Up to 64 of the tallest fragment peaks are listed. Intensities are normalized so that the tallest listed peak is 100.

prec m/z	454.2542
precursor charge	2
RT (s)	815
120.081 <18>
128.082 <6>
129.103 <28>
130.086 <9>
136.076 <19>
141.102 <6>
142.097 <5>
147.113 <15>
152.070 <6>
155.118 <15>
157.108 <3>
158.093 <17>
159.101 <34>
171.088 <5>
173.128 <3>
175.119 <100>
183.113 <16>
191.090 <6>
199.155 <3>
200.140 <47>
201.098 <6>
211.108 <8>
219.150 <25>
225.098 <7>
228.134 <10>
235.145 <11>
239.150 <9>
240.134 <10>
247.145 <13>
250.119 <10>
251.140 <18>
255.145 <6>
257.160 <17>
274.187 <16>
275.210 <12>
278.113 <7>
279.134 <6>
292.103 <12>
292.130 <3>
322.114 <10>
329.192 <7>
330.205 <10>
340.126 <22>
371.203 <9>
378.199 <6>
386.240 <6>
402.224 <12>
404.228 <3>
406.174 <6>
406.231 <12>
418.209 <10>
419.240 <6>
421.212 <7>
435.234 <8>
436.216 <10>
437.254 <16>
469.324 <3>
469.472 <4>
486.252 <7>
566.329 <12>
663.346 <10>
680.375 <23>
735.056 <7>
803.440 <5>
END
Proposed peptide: NLNYQKK (prob. 0.90)
Modifications: none; Precursor mass error: +1.7 ppm; Explained intensity: 25%; Backbone bonds with an ion: 4 of 6; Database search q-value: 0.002; Measured neutral mass: 906.494 Da
Marked peaks: 129.103 = y1-H2O | 130.086 = y1-NH3 | 136.076 = immonium Y | 147.113 = y1 | 200.140 = a2 | 211.108 = b2-NH3 | 228.134 = b2 | 275.210 = y2 | 386.240 = y3-NH3 | 406.174 = int NYQ | 566.329 = y4 | 663.346 = y5-NH3 | 680.375 = y5

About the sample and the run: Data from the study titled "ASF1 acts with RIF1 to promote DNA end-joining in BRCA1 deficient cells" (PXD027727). Sample source (organism): Homo sapiens. The sample: strain: HEK293T; material: cells; genotype: SFB tag knock-in at endogenous RIF1 N-terminus; treatment: bait: SFB-RIF1; extract: soluble fraction, tandem affinity purification. Digestion of the proteins employed trypsin. Fragmentation by HCD; spectra measured on Q Exactive HF.